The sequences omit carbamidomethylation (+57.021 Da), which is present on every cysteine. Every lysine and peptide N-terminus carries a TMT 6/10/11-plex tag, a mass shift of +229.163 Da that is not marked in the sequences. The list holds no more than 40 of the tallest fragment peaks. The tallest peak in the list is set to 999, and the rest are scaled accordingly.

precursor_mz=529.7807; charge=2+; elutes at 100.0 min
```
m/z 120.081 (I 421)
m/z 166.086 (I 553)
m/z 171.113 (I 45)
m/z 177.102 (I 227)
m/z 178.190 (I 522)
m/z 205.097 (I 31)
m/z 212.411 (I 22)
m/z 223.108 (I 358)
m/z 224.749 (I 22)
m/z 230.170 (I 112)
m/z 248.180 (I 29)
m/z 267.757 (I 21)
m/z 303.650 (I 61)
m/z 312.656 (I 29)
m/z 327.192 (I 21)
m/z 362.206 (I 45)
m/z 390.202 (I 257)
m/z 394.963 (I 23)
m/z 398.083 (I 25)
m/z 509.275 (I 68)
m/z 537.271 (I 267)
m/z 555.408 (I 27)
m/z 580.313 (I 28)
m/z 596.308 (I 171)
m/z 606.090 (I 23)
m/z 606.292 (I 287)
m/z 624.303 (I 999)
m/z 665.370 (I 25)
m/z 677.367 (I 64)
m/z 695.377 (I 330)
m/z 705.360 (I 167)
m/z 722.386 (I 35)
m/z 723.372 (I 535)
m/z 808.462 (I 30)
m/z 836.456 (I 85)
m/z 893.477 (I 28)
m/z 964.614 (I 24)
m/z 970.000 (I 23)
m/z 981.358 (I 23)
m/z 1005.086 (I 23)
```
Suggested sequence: CFSVLGF 99%
Calculated mass: 1057.5469 Da
Cleavages seen: 6 of 6
From protein: X-ray repair cross-complementing protein 5 (XRCC5, P13010)
Taxon: Homo sapiens
Measured neutral mass: 1057.547 Da
Termini: one end was not made by the enzyme
Assignments: [(166.09, "y1 +F"), (223.11, "y2 +G"), (390.20, "b1 +C"), (537.27, "b2 +F"), (624.30, "b3 +S"), (723.37, "b4 +V"), (836.46, "b5 +L"), (893.48, "b6 +G"), (205.10, "y2-H2O"), (606.29, "b3-H2O"), (705.36, "b4-H2O"), (362.21, "a1"), (509.28, "a2"), (596.31, "a3"), (695.38, "a4"), (808.46, "a5"), (171.11, "internal LG"), (120.08, "F immonium"), (230.17, "intact tag")]

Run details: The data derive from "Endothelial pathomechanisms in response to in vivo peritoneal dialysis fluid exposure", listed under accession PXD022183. Sampled organism(s): Homo sapiens. Enzymatic digestion was performed using trypsin. The peptide ions were fragmented by HCD; the mass spectrometer was Q Exactive.